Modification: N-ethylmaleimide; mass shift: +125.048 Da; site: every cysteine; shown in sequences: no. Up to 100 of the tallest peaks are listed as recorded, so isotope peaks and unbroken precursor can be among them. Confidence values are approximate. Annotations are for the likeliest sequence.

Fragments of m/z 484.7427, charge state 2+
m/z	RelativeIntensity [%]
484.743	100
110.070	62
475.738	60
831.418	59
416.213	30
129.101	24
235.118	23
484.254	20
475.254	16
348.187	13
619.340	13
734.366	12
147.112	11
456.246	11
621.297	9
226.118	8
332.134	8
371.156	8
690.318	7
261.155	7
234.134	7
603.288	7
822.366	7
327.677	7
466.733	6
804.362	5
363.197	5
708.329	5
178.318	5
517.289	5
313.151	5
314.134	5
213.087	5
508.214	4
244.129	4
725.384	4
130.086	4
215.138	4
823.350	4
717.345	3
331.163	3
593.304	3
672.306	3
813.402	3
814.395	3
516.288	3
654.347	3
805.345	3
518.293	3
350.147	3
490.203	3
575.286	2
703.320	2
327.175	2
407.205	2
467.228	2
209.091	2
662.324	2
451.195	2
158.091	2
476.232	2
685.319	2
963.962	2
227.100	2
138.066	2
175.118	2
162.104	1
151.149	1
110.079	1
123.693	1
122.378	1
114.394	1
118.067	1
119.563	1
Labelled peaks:
- 147.112: y1
- 261.155: y2
- 348.187: y3
- 619.340: y6
- 734.366: y7
- 831.418: y8
- 416.213: y8(2+)
- 235.118: b2
- 350.147: b3
- 451.195: b4
- 508.214: b5
- 621.297: b6
- 708.329: b7
- 822.366: b8
- 129.101: y1-H2O
- 130.086: y1-NH3
- 244.129: y2-NH3
- 331.163: y3-NH3
- 717.345: y7-NH3
- 813.402: y8-H2O
- 814.395: y8-NH3
- 407.205: y8-H2O(2+)
- 332.134: b3-H2O
- 490.203: b5-H2O
- 603.288: b6-H2O
- 690.318: b7-H2O
- 804.362: b8-H2O
- 805.345: b8-NH3
- 593.304: a6
- 475.738: prec-H2O(2+)
- 476.232: prec-NH3(2+)
- 484.743: prec(2+)
- 213.087: internal-PD
- 314.134: internal-PDT
- 371.156: internal-PDTG
- 110.070: imm(H)
Likeliest peptide: HPDTGISNK (confident)
Mods: none | Formula: C40H65N13O15 | Explained intensity: 78% | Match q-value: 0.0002 | Measured neutral mass: 967.471 Da

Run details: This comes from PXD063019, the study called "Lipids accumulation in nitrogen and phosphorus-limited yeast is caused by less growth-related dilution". The study covers Yarrowia lipolytica and Rhodotorula toruloides. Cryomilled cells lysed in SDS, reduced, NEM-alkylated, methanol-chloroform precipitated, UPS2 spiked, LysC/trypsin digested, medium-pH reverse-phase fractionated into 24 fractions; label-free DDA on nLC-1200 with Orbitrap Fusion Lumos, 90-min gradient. Recorded for this sample: strain: IFO0880; material: cells; method: label-free data-dependent acquisition, Orbitrap Fusion Lumos. Digestion enzyme: trypsin. Fragmentation was carried out by HCD.